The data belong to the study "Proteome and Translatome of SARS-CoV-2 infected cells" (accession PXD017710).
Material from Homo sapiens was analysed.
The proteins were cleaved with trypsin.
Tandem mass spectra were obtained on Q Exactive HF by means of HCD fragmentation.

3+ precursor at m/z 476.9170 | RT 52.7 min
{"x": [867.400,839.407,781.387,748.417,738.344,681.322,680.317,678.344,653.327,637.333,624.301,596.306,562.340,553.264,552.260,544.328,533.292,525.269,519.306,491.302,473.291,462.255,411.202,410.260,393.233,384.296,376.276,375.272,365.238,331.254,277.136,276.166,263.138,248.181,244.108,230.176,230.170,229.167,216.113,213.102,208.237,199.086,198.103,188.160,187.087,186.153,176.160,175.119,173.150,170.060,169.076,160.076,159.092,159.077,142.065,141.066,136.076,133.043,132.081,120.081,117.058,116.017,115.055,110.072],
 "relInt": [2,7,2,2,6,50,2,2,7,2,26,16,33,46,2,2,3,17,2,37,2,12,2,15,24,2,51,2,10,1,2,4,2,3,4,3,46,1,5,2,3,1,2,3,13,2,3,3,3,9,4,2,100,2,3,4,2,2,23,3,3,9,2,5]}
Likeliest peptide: (tmt)-YC(cam)AGWADK(tmt)
P(correct): 0.99
Modifications: a TMT 6/10/11-plex tag on the N-terminus, carbamidomethylation on C2 and a TMT 6/10/11-plex tag on K8; Molecular formula: C59[13C]8H99N13[15N]2O17S; Theoretical neutral mass: 1427.7273 Da; Explained intensity: 74%; Protein match: Aldehyde dehydrogenase 1A1 (ALDH1A1, P00352); Residues whose order the peaks leave open: none
Fragment assignments: imm(C(cam)) = 133.043, imm(Y) = 136.076, imm(W) = 159.092, int. GW-CO = 216.113, tag ion = 230.170, int. GW = 244.108, a1 = 365.238, y1 = 376.276, b1 = 393.233, y2-H2O = 473.291, y2 = 491.302, a2 = 525.269, y3-H2O = 544.328, b2 = 553.264, y3 = 562.340, a3 = 596.306, b3 = 624.301, a4 = 653.327, b4 = 681.322, y4 = 748.417, a5 = 839.407, b5 = 867.400